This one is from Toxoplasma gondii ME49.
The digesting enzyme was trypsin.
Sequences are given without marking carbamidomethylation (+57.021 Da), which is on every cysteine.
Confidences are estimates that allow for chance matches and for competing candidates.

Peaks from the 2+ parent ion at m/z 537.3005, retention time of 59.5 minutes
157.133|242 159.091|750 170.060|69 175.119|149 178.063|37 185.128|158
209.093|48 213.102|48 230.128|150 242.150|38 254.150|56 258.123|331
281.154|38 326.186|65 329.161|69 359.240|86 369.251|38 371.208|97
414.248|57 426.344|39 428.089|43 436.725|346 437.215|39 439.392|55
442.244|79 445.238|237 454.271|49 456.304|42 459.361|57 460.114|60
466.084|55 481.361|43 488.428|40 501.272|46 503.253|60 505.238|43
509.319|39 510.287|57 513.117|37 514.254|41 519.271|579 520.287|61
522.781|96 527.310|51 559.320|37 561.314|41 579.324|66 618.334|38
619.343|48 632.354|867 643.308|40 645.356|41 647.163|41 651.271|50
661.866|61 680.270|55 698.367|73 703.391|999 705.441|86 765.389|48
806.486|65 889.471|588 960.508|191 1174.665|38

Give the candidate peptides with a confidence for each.
LAWAICALR
Reliability: 99%

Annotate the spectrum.
- 703.391: y(6)
- 632.354: y(5)
- 159.091: imm(W)
- 889.471: y(7)
- 519.271: y(4)
- 436.725: y(7)-NH3 2+
- 258.123: int(AW)
- 157.133: a(2)
- 445.238: y(7) 2+
- 960.508: y(8)
- 185.128: b(2)
- 230.128: int(AW-CO)
- 175.119: y(1)
- 371.208: b(3)
- 359.240: y(3)
- 442.244: b(4)
- 329.161: int(AWA)
- 414.248: a(4)

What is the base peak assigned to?
Peak m/z 703.391 -> y(6): the last 6 residues (AICALR), charge 1+.

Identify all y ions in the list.
y1, y3, y4, y5, y6, y7 and y8.

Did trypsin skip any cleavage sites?
There are none.

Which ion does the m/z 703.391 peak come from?
m/z 703.391 is identified as y(6), representing the last 6 residues (AICALR), charge 1+.